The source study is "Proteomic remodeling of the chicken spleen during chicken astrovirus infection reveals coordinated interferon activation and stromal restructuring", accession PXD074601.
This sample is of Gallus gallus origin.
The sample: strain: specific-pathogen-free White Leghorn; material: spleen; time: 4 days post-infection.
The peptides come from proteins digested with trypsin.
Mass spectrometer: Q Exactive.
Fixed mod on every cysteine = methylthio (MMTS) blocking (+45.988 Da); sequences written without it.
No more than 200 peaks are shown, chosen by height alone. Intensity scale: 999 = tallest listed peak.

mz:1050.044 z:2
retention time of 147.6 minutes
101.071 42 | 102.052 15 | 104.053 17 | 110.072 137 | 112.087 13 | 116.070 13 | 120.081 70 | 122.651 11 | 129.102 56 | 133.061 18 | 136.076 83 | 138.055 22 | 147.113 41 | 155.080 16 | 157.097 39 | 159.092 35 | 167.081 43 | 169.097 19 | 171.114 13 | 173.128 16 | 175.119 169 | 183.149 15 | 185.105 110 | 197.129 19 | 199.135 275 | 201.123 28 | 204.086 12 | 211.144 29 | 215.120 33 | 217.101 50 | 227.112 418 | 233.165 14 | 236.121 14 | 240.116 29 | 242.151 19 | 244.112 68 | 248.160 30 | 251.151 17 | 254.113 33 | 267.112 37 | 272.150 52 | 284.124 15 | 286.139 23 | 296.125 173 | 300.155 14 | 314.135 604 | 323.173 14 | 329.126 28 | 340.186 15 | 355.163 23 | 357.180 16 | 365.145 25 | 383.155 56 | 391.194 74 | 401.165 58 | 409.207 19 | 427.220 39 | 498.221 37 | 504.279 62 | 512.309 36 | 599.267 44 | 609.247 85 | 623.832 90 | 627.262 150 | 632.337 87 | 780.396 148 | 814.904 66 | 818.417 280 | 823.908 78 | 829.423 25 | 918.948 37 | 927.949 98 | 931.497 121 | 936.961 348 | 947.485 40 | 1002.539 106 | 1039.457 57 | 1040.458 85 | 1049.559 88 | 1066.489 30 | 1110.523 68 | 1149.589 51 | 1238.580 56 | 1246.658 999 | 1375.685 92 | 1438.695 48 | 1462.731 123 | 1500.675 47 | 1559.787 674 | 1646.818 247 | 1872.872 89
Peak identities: 175.119 y1 +R | 391.194 y3 +TD | 504.279 y4 +I | 632.337 y5 +Q | 818.417 y6 +W | 931.497 y7 +I | 1002.539 y8 +A | 1246.658 y10 +PF | 623.832 y10^2 | 1462.731 y12 +SE | 1559.787 y13 +P | 780.396 y13^2 | 1646.818 y14 +S | 823.908 y14^2 | 936.961 y16^2 +PE | 814.904 y14-H2O^2 | 927.949 y16-H2O^2 | 183.149 LP-CO internal | 211.144 LP internal | 242.151 QI internal | 296.125 PES-H2O internal | 314.135 PES internal | 340.186 LPE internal | 401.165 ESPS internal | 427.220 LPES internal | 498.221 PESPS internal | 627.262 PESPSE internal | 101.071 Q immonium | 112.087 R-NH3 immonium | 120.081 F immonium | 159.092 W immonium
ID: LLPESPSEPFAIWQITDR 0.99
Theoretical neutral mass: 2098.0735 Da
Explained intensity: 63%
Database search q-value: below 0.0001
Protein match: Collagen alpha-1(XII) chain (COL12A1, P13944)
Residues: 2589-2606
Protein's organism: Gallus gallus
Observed mass: 2098.073 Da
Stretches of unproven order: P3-E4, S7-E8, P9-F10, T16-D17